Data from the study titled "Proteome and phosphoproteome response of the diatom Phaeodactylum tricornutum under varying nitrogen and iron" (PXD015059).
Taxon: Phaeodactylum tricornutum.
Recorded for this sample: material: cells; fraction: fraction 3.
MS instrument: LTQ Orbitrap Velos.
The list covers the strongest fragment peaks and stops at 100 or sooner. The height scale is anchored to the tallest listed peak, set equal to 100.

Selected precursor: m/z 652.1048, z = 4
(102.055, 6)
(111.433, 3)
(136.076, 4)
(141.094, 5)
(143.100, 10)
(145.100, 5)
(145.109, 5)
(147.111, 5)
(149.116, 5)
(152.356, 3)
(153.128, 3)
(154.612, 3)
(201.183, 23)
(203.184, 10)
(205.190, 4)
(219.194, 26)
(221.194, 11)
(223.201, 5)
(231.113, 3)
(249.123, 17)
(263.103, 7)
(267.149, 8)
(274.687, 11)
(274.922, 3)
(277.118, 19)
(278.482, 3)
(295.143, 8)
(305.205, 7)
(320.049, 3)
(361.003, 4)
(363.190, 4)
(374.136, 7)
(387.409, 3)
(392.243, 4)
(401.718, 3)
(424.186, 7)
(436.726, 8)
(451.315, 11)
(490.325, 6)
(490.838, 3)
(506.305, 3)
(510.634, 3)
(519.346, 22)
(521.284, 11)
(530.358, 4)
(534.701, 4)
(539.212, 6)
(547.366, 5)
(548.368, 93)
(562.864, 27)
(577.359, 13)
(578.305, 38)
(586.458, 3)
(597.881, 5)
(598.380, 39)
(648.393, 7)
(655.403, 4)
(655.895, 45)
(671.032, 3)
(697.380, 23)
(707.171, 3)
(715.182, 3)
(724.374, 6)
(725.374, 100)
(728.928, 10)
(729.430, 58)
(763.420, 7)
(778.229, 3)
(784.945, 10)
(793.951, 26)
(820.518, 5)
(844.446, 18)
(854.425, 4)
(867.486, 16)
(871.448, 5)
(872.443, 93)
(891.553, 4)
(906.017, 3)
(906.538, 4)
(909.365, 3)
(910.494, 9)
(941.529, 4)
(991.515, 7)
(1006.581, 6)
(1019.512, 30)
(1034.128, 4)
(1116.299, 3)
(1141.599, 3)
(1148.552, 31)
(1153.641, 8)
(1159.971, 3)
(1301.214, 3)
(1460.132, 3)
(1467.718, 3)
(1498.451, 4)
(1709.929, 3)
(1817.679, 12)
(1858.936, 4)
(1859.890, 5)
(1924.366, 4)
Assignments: 451.32 = y1+, 548.37 = y2+, 274.69 = y2++, 490.84 = y3++, 519.35 = y4++, 562.86 = y5++, 598.38 = y6++, 655.90 = y7++, 729.43 = y8++, 793.95 = y9++, 867.49 = y10++, 392.24 = b1+, 521.28 = b2+, 578.31 = b3+, 725.37 = b4+, 872.44 = b5+, 1019.51 = b6+, 1148.55 = b7+, 530.36 = y2-H2O+, 784.95 = y9-H2O++, 854.43 = b5-H2O+, 697.38 = a4+, 844.45 = a5+, 991.52 = a6+, 249.12 = FE-CO internal, 263.10 = FD internal, 267.15 = FF-CO internal, 277.12 = FE internal, 295.14 = FF internal, 424.19 = FFE internal, 490.33 = GK(itraq8) internal, 539.21 = FEFD internal, 577.36 = SGK(itraq8) internal, 648.39 = ASGK(itraq8) internal, 102.06 = Imm-E
Candidate: (itraq8)-SEGFFFEFDASGK(itraq8)PK(itraq8)
Probability correct: 99%
Modified residues: an iTRAQ 8-plex tag on the N-terminus, an iTRAQ 8-plex tag on K13 and an iTRAQ 8-plex tag on K15
Mass error: -3.5 ppm
Neutral mass: 2604.390 Da
Residues whose order the peaks leave open: none